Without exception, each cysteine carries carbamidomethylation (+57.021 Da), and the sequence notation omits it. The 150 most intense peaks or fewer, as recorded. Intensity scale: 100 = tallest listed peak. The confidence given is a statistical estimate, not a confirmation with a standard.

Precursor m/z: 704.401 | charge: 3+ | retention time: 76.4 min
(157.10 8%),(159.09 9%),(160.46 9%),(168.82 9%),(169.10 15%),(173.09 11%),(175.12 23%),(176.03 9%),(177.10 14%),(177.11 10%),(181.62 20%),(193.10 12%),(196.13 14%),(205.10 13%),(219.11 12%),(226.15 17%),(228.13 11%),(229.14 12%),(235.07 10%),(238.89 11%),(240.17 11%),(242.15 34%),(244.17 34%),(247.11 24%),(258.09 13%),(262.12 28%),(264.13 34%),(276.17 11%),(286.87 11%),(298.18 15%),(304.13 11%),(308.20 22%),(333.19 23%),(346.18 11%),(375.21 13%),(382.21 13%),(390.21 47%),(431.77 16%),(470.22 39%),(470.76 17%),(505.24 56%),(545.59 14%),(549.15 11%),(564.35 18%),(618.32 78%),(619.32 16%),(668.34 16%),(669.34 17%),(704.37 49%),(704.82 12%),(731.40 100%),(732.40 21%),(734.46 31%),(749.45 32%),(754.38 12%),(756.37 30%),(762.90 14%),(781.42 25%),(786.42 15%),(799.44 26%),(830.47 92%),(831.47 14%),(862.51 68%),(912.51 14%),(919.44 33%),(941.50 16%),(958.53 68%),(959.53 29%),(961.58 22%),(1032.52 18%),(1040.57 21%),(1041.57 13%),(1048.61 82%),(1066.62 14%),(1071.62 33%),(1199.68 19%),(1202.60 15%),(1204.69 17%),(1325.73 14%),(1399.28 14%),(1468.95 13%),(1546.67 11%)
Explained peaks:
175.12: y1
264.13: a2
298.18: int(PIS)
308.20: int(PPI)
390.21: y3
470.76: y8-H2O++
505.24: y4
618.32: y5
619.32: y5 isotope
668.34: b6-H2O
731.40: y6
732.40: y6 isotope
781.42: b7-H2O
799.44: b7
830.47: y7
831.47: y7 isotope
912.51: b8
941.50: y8-NH3
958.53: y8
959.53: y8 isotope
1040.57: b9
1041.57: b9 isotope
1071.62: y9
1199.68: y10
Best match: QYPPISLLQLQVLIDTNR
Estimated probability: 0.99
Also possible: none
PTMs: none
Chemical formula: C96H159N25O28
Share of listed intensity explained: 43%
Bond coverage: 10 of 17
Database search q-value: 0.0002
Neutral mass: 2110.181 Da

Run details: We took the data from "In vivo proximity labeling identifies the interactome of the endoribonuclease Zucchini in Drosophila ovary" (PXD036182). Biological source: Drosophila melanogaster. Ovaries lysed in SDS, acetone precipitated, urea denatured, reduced, alkylated, trypsin digested; biotinylated peptides enriched on streptavidin beads and eluted with acetonitrile/TFA; label-free LC-MS/MS on Orbitrap Eclipse. The digest was prepared with trypsin. Setup: Orbitrap Eclipse, HCD.